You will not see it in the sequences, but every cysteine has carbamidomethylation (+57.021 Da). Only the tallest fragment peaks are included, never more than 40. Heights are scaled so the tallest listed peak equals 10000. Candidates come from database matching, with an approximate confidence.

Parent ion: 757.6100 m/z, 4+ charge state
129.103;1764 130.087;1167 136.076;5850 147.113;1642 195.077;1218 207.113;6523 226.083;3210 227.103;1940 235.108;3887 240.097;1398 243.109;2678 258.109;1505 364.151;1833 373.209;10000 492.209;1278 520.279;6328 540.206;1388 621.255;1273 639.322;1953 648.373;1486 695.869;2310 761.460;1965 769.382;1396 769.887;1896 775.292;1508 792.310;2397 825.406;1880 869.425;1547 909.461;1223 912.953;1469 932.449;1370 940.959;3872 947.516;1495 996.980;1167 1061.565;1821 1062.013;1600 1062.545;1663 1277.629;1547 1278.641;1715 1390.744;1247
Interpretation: YAEQENGINQGSAQM(+15.99)LSENGELKFPEK
Assignment confidence: 0.99
Other candidates: none
Modifications: oxidation on M15
Molecular formula: C128H199N35O48S
Monoisotopic mass: 3026.3927 Da
Matched intensity: 83%
Cleavages seen: 17 of 26
From protein: Ataxin-1 (ATXN1, P54253)
Residues: 723-749
Organism: Homo sapiens
Precursor neutral mass: 3026.411 Da
Explained peaks:
y3+: 373.209
a2+: 207.113
y4+: 520.279
imm Y: 136.076
b2+: 235.108
y17++: 940.959
int(NQ): 243.109
b7+: 792.310
y12++: 695.869
y6+: 761.460
y11++: 639.322
int(PE): 227.103
y13++ 13C: 769.887
b3+: 364.151
y9+: 1061.565
y1-H2O+: 129.103
y11+ 13C: 1278.641
y1+: 147.113
y19++: 1062.013
y11+: 1277.629
b7-NH3+: 775.292
int(EQ): 258.109
y8+: 947.516
y5+: 648.373
int(EQ-H2O): 240.097
y13++: 769.382
y17-NH3++: 932.449
b4+: 492.209
b5+: 621.255
y1-NH3+: 130.087

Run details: The material is from Homo sapiens. Cleavage enzyme: trypsin. Fragmentation used: HCD.